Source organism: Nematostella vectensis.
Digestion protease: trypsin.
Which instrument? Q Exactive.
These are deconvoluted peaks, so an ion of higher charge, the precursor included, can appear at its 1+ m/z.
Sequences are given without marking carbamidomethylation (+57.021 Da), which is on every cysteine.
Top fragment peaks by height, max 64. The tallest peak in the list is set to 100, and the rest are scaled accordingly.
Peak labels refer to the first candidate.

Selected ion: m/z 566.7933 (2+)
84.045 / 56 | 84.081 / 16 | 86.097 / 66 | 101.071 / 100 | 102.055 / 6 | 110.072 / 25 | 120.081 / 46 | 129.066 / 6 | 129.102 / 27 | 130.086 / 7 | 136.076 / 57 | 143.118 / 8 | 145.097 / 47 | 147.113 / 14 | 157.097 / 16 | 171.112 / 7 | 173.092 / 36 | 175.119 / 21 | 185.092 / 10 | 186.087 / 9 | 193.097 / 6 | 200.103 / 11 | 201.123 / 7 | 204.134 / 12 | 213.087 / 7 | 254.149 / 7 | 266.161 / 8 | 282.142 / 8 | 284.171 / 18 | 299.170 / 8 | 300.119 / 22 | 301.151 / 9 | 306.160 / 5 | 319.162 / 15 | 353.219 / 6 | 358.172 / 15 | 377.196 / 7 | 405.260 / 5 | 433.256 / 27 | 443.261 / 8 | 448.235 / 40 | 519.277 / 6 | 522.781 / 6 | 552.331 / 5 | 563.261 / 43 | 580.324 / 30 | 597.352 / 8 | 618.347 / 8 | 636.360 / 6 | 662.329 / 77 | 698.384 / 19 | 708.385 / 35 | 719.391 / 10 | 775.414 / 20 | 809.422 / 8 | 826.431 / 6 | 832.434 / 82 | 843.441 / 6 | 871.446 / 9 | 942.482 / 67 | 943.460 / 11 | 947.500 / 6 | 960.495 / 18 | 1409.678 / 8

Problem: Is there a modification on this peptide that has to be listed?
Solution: No, there is none to report.

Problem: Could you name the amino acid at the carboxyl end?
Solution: Arginine (R)

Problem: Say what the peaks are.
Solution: 84.045 is imm. Q-NH3; 86.097 is imm. L/I; 101.071 is imm. Q; 143.118 is int. GI-CO; 145.097 is a2; 171.112 is int. GI; 173.092 is b2; 175.119 is y1; 186.087 is int. QG; 200.103 is int. AQ; 299.170 is int. QGI; 301.151 is b3; 306.160 is y2; 358.172 is b4; 377.196 is y3; 448.235 is y4; 563.261 is y5; 662.329 is y6; 775.414 is y7; 809.422 is b9-H2O; 832.434 is y8; 942.482 is y9-H2O; 943.460 is y9-NH3; 960.495 is y9

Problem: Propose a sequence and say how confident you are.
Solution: TAQGIVDAAMR (confidence 0.99)

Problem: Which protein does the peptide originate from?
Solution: protein disulfide-isomerase (NEMVEDRAFT_v1g117546, A7SGL1), residues 106 to 116.

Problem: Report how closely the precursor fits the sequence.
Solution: A theoretical m/z of 566.7926 puts the error at +1.2 ppm.